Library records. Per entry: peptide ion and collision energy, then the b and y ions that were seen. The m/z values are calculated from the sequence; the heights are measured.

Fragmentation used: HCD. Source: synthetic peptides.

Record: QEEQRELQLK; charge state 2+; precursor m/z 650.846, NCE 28
147.1128/66 y1
258.1085/17 b2
260.1969/80 y2
387.1510/9 b3
388.2554/23 y3
457.7745/15 y7^2
501.3395/23 y4
521.2516/69 b8^2
522.2958/32 y8^2
577.7936/46 b9^2
586.8171/20 y9^2
630.3821/8 y5
671.3107/5 b5
786.4832/8 y6
800.3533/21 b6
913.4374/47 b7
914.5418/16 y7
1041.4960/100 b8
1043.5844/32 y8
1154.5801/71 b9

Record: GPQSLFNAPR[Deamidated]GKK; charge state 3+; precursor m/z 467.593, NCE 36
147.1128/35 y1
155.0815/53 b2
275.2078/12 y2
283.1401/17 b3
293.6872/17 y5^2
332.2292/100 y3
370.1721/11 b4
459.7614/6 y8^2
483.2562/12 b5
489.3144/8 y4
559.8195/3 y10^2
586.3671/77 y5
630.3246/7 b6
657.4042/23 y6
744.3675/3 b7
771.4471/20 y7
918.5156/10 y8

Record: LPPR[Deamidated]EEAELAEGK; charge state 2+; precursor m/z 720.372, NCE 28
147.1128/1 y1
204.1343/7 y2
211.1441/15 b2
333.1768/2 y3
404.2140/3 y4
517.2980/3 y5
615.3041/21 y11^2
646.3406/2 y6
663.8304/100 y12^2
717.3777/2 y7
846.4203/4 y8
923.4469/2 b8
975.4630/13 y9
1132.5481/1 y10
1229.6008/25 y11

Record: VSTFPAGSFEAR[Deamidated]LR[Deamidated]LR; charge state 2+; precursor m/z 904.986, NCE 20
175.1190/6 y1
288.1554/4 b3
288.2030/7 y2
435.2238/18 b4
445.2881/9 y3
532.2766/4 b5
558.3722/9 y4
603.3137/6 b6
660.3351/4 b7
687.8781/100 y12^2
715.4573/5 y5
747.3672/4 b8
761.4122/22 y13^2
786.4944/6 y6
811.9361/16 y14^2
855.4521/5 y15^2
894.4356/1 b9
915.5370/6 y7
1023.4782/4 b10
1062.6055/8 y8
1094.5153/1 b11
1149.6375/7 y9
1206.6589/10 y10
1251.6005/3 b12
1277.6960/4 y11
1364.6844/3 b13
1374.7488/57 y12
1521.7697/4 b14
1634.8536/3 b15

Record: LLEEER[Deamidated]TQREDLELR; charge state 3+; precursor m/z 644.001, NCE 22
175.1190/1 y1
227.1754/30 b2
288.2030/4 y2
356.2180/5 b3
386.1978/4 b6^2
485.2606/2 b4
530.3297/1 y4
578.8015/4 b9^2
645.3566/4 y5
658.8495/4 y10^2
700.8362/1 b11^2
723.3708/7 y11^2
774.3992/5 y6
787.8921/20 y12^2
821.8996/1 b13^2
852.4134/100 y13^2
908.9554/18 y14^2

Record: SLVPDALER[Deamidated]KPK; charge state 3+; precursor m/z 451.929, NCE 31
147.1128/26 y1
201.1234/100 b2
244.1656/31 y2
300.1918/7 b3
372.2605/40 y3
421.7584/4 y7^2
479.2718/5 y8^2
527.7982/76 y9^2
529.3456/9 y4
577.3324/14 y10^2
658.3882/15 y5
771.4723/7 y6
842.5094/12 y7
957.5364/13 y8
1054.5891/2 y9

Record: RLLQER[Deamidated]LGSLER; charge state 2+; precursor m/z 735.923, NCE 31
175.1190/100 y1
304.1616/4 y2
383.2765/3 b3
417.2456/3 y3
504.2776/4 y4
511.3351/8 b4
561.2991/14 y5
640.3777/29 b5
674.3832/14 y6
797.4628/5 b6
831.4683/14 y7
910.5469/5 b7
960.5109/5 y8
967.5684/4 b8
1054.6003/5 b9
1167.6844/5 b10
1296.7271/32 b11
1314.7375/18 y11

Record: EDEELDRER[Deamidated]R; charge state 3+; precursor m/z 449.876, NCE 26
175.1190/15 y1
245.0768/9 b2
309.1775/18 y4^2
332.2041/10 y2
366.6910/66 y5^2
423.2330/100 y6^2
444.1907/5 b7^2
461.2467/2 y3
487.7543/73 y7^2
552.2756/58 y8^2
609.7891/25 y9^2

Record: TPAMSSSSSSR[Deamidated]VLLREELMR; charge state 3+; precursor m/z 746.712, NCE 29
175.1190/5 y1
199.1077/27 b2
270.1448/47 b3
401.1853/20 b4
488.2173/4 b5
788.9274/16 y13^2
832.4434/15 y14^2
875.9595/50 y15^2
919.4755/100 y16^2
984.9957/66 y17^2
1020.5143/57 y18^2

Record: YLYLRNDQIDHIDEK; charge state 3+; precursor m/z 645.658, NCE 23
147.1128/3 y1
276.1554/27 y2
277.1547/13 b2
321.1663/3 y5^2
391.1823/1 y3
499.2511/1 y8^2
504.2664/1 y4
533.7695/1 b8^2
641.3253/4 y5
691.8366/1 y11^2
716.3544/3 b11^2
748.3786/8 y12^2
756.3522/6 y6
829.9103/57 y13^2
830.4099/100 b13^2
869.4363/1 y7
886.4523/8 y14^2
894.9312/7 b14^2
1066.5316/3 b8
1294.6426/1 b10

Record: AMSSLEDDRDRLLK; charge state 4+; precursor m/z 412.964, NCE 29
147.1128/5 y1
203.0849/10 b2
305.8505/12 y7^3
400.7587/10 y6^2
424.9017/8 y10^3
453.9124/7 y11^3
458.2722/32 y7^2
482.9231/7 y12^3
515.7856/14 y8^2
529.3820/4 y4
580.3069/54 y9^2
636.8489/100 y10^2
680.3650/62 y11^2
723.8810/33 y12^2

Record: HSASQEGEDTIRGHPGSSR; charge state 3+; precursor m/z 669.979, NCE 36
175.1190/19 y1
225.0982/61 b2
296.1353/10 b3
349.1725/6 y7^2
383.1674/4 b4
406.2045/4 y4
503.2572/100 y5
511.2259/11 b5
534.2889/31 y10^2
591.8024/10 y11^2
684.8344/17 y13^2
697.3376/56 y7
749.3557/14 y14^2
813.3849/6 y15^2
856.9009/26 y16^2
892.4196/47 y17^2
935.9355/71 y18^2

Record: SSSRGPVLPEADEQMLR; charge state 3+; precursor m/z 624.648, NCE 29
175.1190/4 y1
286.6430/1 b6^2
288.2030/2 y2
336.1772/3 b7^2
392.7192/5 b8^2
418.2045/2 b4
419.2435/3 y3
441.2456/4 b9^2
505.7669/2 b10^2
541.2855/2 b11^2
544.7557/100 y9^2
547.3021/7 y4
601.2977/5 y10^2
671.3471/40 b7
676.3447/10 y5
784.4312/87 b8
791.3716/17 y6
849.4356/2 y15^2
862.4088/33 y7
991.4513/17 y8
1010.5266/4 b10
1081.5636/1 b11
1088.5040/47 y9
1196.5906/1 b12

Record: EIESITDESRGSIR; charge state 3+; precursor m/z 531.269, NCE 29
175.1190/3 y1
243.1339/8 b2
338.1985/9 y6^2
402.7198/14 y7^2
432.2565/1 y4
460.2332/12 y8^2
510.7571/96 y9^2
567.2991/37 y10^2
610.8151/91 y11^2
675.3364/100 y12^2
731.8784/3 y13^2